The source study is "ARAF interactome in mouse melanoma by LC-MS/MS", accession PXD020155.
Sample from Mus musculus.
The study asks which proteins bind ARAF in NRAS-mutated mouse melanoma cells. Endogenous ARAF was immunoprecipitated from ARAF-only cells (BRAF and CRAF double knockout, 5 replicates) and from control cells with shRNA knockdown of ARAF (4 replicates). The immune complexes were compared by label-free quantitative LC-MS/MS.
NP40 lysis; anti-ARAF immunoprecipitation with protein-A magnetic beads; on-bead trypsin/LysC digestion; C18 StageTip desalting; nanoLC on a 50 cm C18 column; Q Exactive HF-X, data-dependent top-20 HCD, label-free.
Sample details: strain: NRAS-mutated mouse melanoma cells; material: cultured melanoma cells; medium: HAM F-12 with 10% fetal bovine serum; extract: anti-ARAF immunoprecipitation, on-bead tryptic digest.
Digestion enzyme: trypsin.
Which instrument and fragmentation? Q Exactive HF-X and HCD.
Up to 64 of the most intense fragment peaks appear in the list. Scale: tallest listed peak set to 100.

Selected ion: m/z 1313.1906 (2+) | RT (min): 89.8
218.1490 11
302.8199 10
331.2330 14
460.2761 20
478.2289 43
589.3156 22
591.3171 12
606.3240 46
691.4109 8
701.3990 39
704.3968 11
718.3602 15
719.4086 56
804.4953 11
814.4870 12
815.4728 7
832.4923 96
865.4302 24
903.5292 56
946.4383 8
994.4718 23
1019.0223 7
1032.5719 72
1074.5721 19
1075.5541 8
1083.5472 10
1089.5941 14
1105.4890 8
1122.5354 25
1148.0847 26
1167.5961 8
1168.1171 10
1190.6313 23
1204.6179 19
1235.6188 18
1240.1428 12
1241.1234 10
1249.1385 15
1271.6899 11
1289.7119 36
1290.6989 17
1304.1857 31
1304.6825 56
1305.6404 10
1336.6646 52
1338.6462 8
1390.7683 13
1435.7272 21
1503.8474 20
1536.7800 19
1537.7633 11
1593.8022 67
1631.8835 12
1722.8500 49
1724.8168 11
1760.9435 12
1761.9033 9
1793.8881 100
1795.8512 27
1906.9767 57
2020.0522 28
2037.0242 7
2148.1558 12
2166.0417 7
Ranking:
- KYADKLIAEGTVTLQEFEEEIAK (prob. 0.99)
Monoisotopic mass: 2624.3585 Da
Matched intensity: 89%
Cleavages seen: 21 of 22
Protein: 2-oxoglutarate dehydrogenase-like, mitochondrial (Ogdhl, E9Q7L0)
Residues: 545-567
Protein's organism: Mus musculus
Stretches of unproven order: A3-D4
Labelled peaks: y2 = 218.15; y3 = 331.23; y4 = 460.28; y5 = 589.32; y6 = 718.36; y7 = 865.43; y8 = 994.47; y9 = 1122.54; y10 = 1235.62; y11 = 1336.66; y12 = 1435.73; y13 = 1536.78; y14 = 1593.80; y15 = 1722.85; y16 = 1793.89; y17 = 1906.98; y18 = 2020.05; y19 = 2148.16; y19(2+) = 1074.57; y21(2+) = 1167.60; y22(2+) = 1249.14; b4 = 478.23; b5 = 606.32; b6 = 719.41; b7 = 832.49; b8 = 903.53; b9 = 1032.57; b10 = 1089.59; b11 = 1190.63; b12 = 1289.71; b13 = 1390.77; b14 = 1503.85; b15 = 1631.88; b16 = 1760.94; b18 = 2037.02; b18(2+) = 1019.02; b19(2+) = 1083.55; b20(2+) = 1148.08; b21(2+) = 1204.62; b22(2+) = 1240.14; y9-17 = 1105.49; b6-18 = 701.40; b7-18 = 814.49; b7-17 = 815.47; b12-18 = 1271.69; a6 = 691.41; a7 = 804.50; prec-18(2+) = 1304.19; prec-17(2+) = 1304.68